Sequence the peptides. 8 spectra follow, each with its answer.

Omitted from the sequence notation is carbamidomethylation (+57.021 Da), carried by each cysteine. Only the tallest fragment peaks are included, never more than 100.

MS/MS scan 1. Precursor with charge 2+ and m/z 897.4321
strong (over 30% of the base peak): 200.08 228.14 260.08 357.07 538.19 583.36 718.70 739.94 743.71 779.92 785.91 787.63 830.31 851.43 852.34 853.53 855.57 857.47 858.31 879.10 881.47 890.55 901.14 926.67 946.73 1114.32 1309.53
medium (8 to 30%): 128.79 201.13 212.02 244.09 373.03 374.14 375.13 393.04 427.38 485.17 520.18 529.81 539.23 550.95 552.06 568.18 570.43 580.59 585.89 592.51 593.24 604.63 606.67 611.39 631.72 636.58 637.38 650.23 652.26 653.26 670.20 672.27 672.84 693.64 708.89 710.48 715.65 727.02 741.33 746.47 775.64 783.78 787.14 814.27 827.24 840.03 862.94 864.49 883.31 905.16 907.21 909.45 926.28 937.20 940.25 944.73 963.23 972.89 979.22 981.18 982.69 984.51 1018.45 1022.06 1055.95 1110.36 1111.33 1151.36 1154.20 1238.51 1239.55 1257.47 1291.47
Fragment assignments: y2 +LK at 260.08, y3 +D at 375.13, y4 +Y at 538.19, y5 +N at 652.26, y7 +AE at 852.34, y9 +EE at 1110.36, y10 +K at 1238.51, y11 +A at 1309.53, y13++ +EQ at 783.78, b2 +NL at 228.14, b3 +E at 357.07, b4 +Q at 485.17, y4-H2O at 520.18, b11-NH3 at 1239.55, a2 at 200.08
Peptide call: NLEQAKEEAENYDLK, almost certain, 99%

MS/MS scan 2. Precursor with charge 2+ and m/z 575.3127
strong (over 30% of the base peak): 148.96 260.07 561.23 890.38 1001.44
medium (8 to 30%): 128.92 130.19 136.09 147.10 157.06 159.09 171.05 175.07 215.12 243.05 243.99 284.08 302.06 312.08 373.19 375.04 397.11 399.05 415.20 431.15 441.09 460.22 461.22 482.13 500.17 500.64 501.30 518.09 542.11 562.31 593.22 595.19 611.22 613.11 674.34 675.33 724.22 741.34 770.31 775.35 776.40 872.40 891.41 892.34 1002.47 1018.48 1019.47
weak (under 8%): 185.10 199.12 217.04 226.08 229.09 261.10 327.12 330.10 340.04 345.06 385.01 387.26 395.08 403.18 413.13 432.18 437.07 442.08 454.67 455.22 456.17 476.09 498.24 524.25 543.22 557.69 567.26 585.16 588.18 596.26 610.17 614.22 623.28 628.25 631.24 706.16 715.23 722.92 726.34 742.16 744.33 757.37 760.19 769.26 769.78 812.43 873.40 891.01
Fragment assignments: y1 +K at 147.10, y2 +I at 260.07, y3 +L at 373.19, y4 +S at 460.22, y5 +T at 561.23, y6 +I at 674.34, y7 +T at 775.35, y8 +D at 890.38, y9 +Q at 1018.48, b3 +MQD at 375.04, b4 +T at 476.09, y1-H2O at 128.92, y7-H2O at 757.37, y9-NH3 at 1001.44, b7-NH3 at 760.19, b2-NH3 or y2-NH3 at 243.05, y8-H2O or b8-H2O at 872.40, y5 isotope at 562.31, y6 isotope at 675.33, y7 isotope at 776.40, y9-NH3 isotope at 1002.47, y9 isotope at 1019.47
Peptide call: MQDTITSLIK, almost certain, 99%

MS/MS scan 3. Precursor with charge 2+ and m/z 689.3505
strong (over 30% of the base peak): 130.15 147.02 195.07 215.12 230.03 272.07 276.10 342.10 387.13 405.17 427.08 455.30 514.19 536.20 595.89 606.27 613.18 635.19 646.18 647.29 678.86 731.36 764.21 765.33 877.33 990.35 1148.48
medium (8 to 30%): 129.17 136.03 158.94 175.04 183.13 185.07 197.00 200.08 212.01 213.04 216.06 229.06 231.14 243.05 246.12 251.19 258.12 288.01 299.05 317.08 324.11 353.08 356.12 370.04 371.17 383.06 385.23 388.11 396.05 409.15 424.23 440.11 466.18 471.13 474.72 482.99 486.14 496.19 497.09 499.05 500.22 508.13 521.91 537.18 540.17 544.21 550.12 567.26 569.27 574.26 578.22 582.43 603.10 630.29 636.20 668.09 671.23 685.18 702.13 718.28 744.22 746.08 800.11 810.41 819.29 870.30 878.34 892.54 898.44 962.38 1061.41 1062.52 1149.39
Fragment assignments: y1 +K at 147.02, y2 +E at 276.10, y3 +E at 405.17, y4 +M at 536.20, y5 +V at 635.19, y6 +E at 764.21, y7 +L at 877.33, y8 +L at 990.35, y9 +A at 1061.41, y10 +S at 1148.48, b2 +TQ at 230.03, b3 +S at 317.08, b2-H2O at 212.01, b3-H2O at 299.05, b4-H2O at 370.04, y4 isotope at 537.18, y5 isotope at 636.20, y6 isotope at 765.33, y7 isotope at 878.34, y9 isotope at 1062.52, y10 isotope at 1149.39
Peptide call: TQSALLEVMEEK, almost certain, 99%

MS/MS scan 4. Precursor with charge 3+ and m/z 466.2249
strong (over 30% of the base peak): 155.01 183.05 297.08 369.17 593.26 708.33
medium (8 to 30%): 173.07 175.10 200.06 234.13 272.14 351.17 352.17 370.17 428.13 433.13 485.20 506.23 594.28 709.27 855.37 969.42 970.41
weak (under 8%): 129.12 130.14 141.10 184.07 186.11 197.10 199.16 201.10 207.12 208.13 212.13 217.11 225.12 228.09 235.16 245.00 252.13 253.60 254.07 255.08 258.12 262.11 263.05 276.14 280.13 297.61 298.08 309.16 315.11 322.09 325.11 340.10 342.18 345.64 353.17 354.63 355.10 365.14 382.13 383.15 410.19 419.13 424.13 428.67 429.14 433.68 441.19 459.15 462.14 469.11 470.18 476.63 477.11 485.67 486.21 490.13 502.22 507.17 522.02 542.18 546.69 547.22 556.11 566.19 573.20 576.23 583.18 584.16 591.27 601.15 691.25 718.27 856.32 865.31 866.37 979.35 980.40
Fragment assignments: y1 +R at 175.10, y2 +P at 272.14, y3 +P at 369.17, y4 +H at 506.23, y5 +S at 593.26, y6 +D at 708.33, y6++ at 354.63, y7 +F at 855.37, y8 +N at 969.42, y8++ at 485.20, b3 +EAN at 315.11, b5 +IN at 542.18, y3-H2O at 351.17, y3-NH3 at 352.17, b2-H2O at 183.05, b4-H2O at 410.19, a2 at 173.07, b3-H2O or y5++ at 297.08, b4 or y7++ at 428.13, y3-NH3 isotope at 353.17, y3 isotope at 370.17, y4 isotope at 507.17, y5 isotope at 594.28, y6 isotope at 709.27, y7 isotope at 856.32, y8 isotope at 970.41
Peptide call: EANINFDSHPPR, almost certain, 99%

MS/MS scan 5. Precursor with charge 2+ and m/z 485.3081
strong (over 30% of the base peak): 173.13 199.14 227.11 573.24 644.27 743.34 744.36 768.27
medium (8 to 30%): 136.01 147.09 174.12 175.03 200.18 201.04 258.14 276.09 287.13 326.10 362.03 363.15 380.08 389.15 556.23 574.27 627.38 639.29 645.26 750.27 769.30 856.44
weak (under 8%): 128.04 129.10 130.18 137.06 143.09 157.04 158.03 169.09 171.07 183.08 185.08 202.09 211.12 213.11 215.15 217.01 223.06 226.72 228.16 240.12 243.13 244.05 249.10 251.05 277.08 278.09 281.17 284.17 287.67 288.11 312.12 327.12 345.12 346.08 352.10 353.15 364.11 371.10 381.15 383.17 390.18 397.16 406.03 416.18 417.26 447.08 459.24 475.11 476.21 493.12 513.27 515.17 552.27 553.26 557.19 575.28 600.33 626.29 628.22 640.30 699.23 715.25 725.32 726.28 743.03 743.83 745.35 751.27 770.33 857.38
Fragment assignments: y1 +R at 175.03, y3 +TS at 363.15, y5 +PL at 573.24, y5++ at 287.13, y6 +A at 644.27, y7 +V at 743.34, y8 +L at 856.44, b2 +LL at 227.11, b3 +V at 326.10, b4 +A at 397.16, y1-H2O at 157.04, y3-H2O at 345.12, y3-NH3 at 346.08, y5-NH3 at 556.23, y6-H2O at 626.29, y7-H2O at 725.32, y7-NH3 at 726.28, a2 at 199.14, y5-NH3 isotope at 557.19, y5 isotope at 574.27, y6 isotope at 645.26, y8 isotope at 857.38
Peptide call: LLVAPLTSR, almost certain, 99%

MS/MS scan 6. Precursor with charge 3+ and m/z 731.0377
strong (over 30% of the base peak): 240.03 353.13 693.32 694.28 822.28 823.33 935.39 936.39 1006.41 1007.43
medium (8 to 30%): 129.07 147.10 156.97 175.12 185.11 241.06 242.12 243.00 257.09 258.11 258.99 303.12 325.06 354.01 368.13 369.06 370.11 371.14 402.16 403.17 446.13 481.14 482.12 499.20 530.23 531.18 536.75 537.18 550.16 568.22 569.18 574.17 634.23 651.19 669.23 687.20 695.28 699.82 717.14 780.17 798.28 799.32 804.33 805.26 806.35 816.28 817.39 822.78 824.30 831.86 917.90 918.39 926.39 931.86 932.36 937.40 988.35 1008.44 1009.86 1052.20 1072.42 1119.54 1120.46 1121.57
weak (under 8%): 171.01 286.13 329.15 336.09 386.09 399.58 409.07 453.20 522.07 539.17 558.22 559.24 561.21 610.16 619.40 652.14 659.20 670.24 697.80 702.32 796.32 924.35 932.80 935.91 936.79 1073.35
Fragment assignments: y1 +R at 175.12, y2 +Q at 303.12, y3 +V at 402.16, y4 +Q at 530.23, y5 +Y at 693.32, y6 +E at 822.28, y7 +I at 935.39, y8 +A at 1006.41, y9 +L at 1119.54, b2 +EQ at 258.11, b4 +LQ at 499.20, b6 +ST at 687.20, b7 +E at 816.28, b9 +QQ at 1072.42, b9++ at 536.75, b14++ at 831.86, y2-NH3 at 286.13, y6-H2O at 804.33, y7-NH3 at 918.39, b2-H2O at 240.03, b3-H2O at 353.13, b4-H2O at 481.14, b5-H2O at 568.22, b6-H2O at 669.23, b7-H2O at 798.28, b8-H2O at 926.39, b16-H2O++ at 935.91, a5 at 558.22, b3-H2O isotope at 354.01, y4 isotope at 531.18, y5 isotope at 694.28, y6-H2O isotope at 805.26, b7 isotope at 817.39, y8 isotope at 1007.43, b9 isotope at 1073.35, y9 isotope at 1120.46
Peptide call: EQLQSTEQQLAIEYQVQR, almost certain, 99%

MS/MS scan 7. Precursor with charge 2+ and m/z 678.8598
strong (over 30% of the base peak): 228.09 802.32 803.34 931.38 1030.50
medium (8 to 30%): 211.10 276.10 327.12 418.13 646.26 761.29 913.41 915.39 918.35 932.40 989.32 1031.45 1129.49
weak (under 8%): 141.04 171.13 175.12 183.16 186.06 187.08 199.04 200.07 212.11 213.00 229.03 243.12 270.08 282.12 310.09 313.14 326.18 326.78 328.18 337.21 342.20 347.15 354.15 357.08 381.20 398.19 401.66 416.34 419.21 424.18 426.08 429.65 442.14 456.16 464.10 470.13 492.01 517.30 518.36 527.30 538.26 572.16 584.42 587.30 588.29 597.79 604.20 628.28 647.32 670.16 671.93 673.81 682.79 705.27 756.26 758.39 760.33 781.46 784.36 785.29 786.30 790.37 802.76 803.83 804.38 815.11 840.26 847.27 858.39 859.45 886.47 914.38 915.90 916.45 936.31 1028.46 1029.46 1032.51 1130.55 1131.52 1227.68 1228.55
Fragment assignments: y1 +R at 175.12, y2 +T at 276.10, y5 +QAE at 604.20, y6 +T at 705.27, y7 +P at 802.32, y8 +E at 931.38, y9 +V at 1030.50, y10 +V at 1129.49, b2 +LN at 228.09, b3 +V at 327.12, y7-H2O at 784.36, y7-NH3 at 785.29, y8-H2O at 913.41, b2-NH3 at 211.10, b3-NH3 at 310.09, b5-NH3 at 538.26, a4 at 398.19, a5 at 527.30, y7-NH3 isotope at 786.30, y8 isotope at 932.40, y9 isotope at 1031.45, y10 isotope at 1130.55
Peptide call: LNVVEPTQAETR, almost certain, 99%

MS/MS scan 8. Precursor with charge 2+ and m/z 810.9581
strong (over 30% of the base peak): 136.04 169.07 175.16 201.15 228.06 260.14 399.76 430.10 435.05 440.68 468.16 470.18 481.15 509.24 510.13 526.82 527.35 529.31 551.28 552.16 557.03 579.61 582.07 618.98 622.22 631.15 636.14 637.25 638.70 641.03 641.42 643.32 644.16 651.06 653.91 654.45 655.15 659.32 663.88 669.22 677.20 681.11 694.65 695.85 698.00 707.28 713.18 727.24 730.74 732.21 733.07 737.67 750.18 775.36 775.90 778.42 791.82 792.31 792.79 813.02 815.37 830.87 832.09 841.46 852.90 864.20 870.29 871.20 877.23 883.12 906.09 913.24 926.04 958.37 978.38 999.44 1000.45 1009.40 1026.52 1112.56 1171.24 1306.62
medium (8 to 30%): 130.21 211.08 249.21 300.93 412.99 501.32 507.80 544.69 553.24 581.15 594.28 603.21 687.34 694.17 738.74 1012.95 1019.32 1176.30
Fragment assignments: y2 +IK at 260.14, y4 +GL at 430.10, y5 +A at 501.32, y10 at 870.29, y11 +E at 999.44, y12 +L at 1112.56, y14 +GH at 1306.62, y14++ at 653.91, b5 at 509.24, b6 +L at 622.22, a6 at 594.28
Peptide call: SNIGHLEGAAGIAGLIK, almost certain, 98%

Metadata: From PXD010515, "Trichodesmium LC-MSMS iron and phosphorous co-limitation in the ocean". Organism: Trichodesmium erythraeum IMS101. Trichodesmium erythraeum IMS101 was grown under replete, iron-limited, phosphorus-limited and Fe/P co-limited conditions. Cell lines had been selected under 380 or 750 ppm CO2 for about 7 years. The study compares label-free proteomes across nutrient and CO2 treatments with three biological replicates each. Proteins extracted, embedded in polyacrylamide tube gel, reduced, alkylated, trypsin digested, peptides extracted; label-free LC-MS/MS on Orbitrap Fusion. Sample details: strain: IMS101. Digestion was done with trypsin. Which instrument? Orbitrap Fusion. MS2 resolution: low (0.5 m/z tolerance).